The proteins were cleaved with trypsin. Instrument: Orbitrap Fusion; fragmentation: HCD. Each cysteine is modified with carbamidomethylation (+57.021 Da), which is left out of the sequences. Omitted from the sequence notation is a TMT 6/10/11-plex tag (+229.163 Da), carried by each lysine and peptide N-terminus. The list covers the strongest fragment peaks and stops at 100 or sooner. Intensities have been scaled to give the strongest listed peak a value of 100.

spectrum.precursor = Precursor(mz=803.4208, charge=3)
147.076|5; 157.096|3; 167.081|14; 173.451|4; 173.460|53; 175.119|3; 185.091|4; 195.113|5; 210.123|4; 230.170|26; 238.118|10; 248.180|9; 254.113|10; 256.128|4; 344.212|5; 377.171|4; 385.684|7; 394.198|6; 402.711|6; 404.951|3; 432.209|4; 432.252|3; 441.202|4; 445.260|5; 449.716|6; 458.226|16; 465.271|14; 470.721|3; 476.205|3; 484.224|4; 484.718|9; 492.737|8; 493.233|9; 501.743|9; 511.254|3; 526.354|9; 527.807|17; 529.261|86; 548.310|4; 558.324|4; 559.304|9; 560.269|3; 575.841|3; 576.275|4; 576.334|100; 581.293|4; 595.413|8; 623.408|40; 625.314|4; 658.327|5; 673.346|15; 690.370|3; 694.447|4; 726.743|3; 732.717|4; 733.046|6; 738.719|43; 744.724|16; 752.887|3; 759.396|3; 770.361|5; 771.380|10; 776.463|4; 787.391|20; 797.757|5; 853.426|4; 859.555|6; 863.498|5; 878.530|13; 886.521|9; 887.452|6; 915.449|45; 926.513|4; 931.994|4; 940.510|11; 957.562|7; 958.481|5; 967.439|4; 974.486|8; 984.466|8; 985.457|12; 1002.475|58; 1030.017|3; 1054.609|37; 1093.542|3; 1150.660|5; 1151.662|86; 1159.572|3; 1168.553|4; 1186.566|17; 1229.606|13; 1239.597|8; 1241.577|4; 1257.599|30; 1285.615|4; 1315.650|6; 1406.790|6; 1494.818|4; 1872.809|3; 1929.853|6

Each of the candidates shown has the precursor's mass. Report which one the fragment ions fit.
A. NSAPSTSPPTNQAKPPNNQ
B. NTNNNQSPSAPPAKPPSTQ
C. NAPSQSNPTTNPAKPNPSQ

Selected: B, NTNNNQSPSAPPAKPPSTQ. Matched b and y fragment ions: 3 for A, 20 for B and 2 for C.

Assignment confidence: 0.99
Fragment assignments: 147.076 [y1], 157.096 [int. SP-CO], 167.081 [int. SP-H2O], 185.091 [int. SP], 195.113 [int. PP], 230.170 [tag ion], 238.118 [int. PSA-H2O], 256.128 [int. PSA], 344.212 [b1], 432.209 [y4], 445.260 [b2], 511.254 [y5-H2O], 526.354 [int. PAK], 527.807 [y8^2], 529.261 [y5], 559.304 [b3], 576.334 [y9^2], 623.408 [int. PPAK], 673.346 [b4], 759.396 [a5], 770.361 [b5-NH3], 787.391 [b5], 797.757 [precursor-NH3^3], 886.521 [y6], 887.452 [a6], 915.449 [b6], 931.994 [b14-NH3^2], 940.510 [b14^2], 957.562 [y7], 974.486 [a7], 984.466 [b7-H2O], 985.457 [b7-NH3], 1002.475 [b7], 1054.609 [y8], 1151.662 [y9], 1168.553 [b9-H2O], 1186.566 [b9], 1229.606 [a10], 1239.597 [b10-H2O], 1257.599 [b10], 1406.790 [y12]